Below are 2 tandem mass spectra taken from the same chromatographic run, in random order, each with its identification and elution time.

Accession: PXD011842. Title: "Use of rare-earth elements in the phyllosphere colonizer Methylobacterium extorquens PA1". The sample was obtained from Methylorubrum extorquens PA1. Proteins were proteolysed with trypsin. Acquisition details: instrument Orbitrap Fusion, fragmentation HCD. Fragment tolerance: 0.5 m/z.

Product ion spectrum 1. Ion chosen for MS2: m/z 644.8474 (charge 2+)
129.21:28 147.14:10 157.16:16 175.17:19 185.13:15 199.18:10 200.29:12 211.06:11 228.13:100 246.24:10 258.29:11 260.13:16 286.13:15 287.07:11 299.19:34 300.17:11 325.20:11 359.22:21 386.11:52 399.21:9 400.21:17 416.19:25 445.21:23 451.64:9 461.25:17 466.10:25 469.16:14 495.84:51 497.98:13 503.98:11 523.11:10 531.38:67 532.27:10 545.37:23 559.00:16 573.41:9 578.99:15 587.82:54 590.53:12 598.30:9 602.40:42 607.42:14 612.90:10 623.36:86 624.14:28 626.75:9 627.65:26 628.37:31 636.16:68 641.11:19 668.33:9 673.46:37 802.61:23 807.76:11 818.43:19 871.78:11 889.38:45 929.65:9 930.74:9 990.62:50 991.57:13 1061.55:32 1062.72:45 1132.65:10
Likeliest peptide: (+43.01)-ALATSEKEGLAR [0.85]
Assignments:
b2	228.13
precursor-18^2+	636.16
y10^2+	531.38
y11^2+	587.82
y9^2+	495.84
y9	990.62
y8	889.38
y6	673.46
b3	299.19
y10	1061.55
y4	416.19
y8^2+	445.21
y7	802.61
y5	545.37
y3	359.22
y1	175.17
b4	400.21
y1-18	157.16
b5-18	469.16
y9 M+1	991.57
y2	246.24
y4-17	399.21
b6-18	598.30
Retention time: 38.9 min

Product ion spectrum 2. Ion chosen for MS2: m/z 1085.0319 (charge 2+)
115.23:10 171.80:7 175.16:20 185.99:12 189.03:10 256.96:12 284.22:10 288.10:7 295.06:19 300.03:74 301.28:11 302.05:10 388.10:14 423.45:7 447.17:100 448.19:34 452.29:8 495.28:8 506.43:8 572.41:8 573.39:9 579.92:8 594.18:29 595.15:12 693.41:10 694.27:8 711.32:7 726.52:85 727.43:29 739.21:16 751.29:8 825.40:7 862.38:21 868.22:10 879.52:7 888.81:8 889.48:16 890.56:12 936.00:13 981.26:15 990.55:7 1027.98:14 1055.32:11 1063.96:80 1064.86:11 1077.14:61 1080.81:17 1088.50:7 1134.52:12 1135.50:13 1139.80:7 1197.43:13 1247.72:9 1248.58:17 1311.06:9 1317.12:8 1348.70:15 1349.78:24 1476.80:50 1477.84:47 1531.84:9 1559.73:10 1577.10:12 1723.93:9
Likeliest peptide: (+43.01)-AGQFFVGATLNMYPGPKGDR [0.90]
Assignments:
b4	447.17
y7	726.52
b3	300.03
y14	1476.80
y14 M+1	1477.84
b4 M+1	448.19
b5	594.18
y7 M+1	727.43
y16^2+	862.38
y1	175.16
y14^2+	739.21
y8	889.48
y12	1348.70
y19^2+	1027.98
y10	1134.52
b5 M+1	595.15
b1	115.23
b6	693.41
y11	1247.72
y5	572.41
y18-18^2+	990.55
Retention time: 92.0 min